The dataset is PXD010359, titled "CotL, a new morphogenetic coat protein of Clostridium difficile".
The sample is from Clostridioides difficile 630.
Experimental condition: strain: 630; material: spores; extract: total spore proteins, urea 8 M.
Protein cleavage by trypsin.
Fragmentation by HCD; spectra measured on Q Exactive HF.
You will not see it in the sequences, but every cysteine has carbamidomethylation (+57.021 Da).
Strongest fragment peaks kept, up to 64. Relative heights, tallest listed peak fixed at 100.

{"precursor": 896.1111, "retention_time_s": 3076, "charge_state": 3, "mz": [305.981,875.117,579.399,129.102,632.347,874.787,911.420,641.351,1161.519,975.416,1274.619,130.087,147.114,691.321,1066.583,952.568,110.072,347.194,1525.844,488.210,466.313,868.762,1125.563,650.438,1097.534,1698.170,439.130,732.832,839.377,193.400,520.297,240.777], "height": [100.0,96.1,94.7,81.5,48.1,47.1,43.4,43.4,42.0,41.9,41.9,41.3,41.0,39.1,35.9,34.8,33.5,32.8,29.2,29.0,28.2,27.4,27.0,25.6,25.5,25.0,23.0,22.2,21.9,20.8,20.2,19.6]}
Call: RIPVIAGTGSNNTMLSVHM(+15.99)SQEAEK
P(correct): 99%
Modifications: oxidation on M19; Theoretical neutral mass: 2685.3214 Da; Matched intensity: 76%; Bonds covered: 13 of 24; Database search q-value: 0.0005; From protein: 4-hydroxy-tetrahydrodipicolinate synthase (dapA2, Q17ZW8); Protein positions: 71-95; Order taken from the database: R1-V4, G7-G9, N12-T13, S16-V17, H18-M19, S20-E22, A23-E24
Peaks accounted for: 147.114 y1, 347.194 y3, 691.321 y6, 975.416 y8, 488.210 y8²⁺, 1161.519 y10, 1274.619 y11, 911.420 y16²⁺, 466.313 b4, 579.399 b5, 650.438 b6, 952.568 b10, 1066.583 b11, 641.351 b13²⁺, 1525.844 b15, 129.102 y1-H2O, 130.087 y1-NH3, 632.347 b13-H2O²⁺, 1097.534 b21-NH3²⁺, 874.787 p-CH4SO³⁺, 110.072 imm. H, 875.117 p-CH4SO³⁺ M+1